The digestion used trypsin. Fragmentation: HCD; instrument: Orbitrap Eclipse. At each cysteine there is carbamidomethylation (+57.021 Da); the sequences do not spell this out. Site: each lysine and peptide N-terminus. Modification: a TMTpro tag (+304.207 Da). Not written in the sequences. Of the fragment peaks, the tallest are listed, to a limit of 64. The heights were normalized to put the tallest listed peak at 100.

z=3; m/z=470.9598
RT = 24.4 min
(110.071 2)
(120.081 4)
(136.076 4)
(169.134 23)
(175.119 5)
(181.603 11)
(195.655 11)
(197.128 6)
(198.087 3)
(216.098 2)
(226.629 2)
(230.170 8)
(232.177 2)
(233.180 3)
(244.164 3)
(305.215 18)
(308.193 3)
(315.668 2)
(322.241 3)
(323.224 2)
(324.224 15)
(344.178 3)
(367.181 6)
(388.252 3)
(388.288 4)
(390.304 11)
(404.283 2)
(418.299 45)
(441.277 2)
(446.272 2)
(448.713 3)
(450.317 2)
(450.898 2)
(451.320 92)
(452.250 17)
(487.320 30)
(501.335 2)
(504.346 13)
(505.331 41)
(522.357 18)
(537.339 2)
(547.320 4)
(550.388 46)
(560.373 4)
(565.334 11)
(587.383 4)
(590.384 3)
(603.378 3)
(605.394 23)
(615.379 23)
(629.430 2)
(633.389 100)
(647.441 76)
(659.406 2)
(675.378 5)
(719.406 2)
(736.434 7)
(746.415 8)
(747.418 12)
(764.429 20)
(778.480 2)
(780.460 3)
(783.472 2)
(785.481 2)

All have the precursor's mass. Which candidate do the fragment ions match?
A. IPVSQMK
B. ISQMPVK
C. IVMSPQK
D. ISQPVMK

Result: B, ISQMPVK. Matched b and y ions per candidate: 2 for A, 9 for B, 2 for C and 5 for D.

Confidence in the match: 98%
Labelled peaks: 633.39 [b3+], 451.32 [y1+], 647.44 [y3+], 550.39 [y2+], 418.30 [b1+], 505.33 [b2+], 487.32 [b2-H2O+], 605.39 [a3+], 169.13 [PV-CO internal], 615.38 [b3-H2O+], 764.43 [b4+], 305.22 [whole tag], 324.22 [y3++], 390.30 [a1+], 746.42 [b4-H2O+], 736.43 [a4+], 197.13 [PV internal], 198.09 [SQ-H2O internal], 216.10 [SQ internal], 778.48 [y4+], 629.43 [y3-H2O+]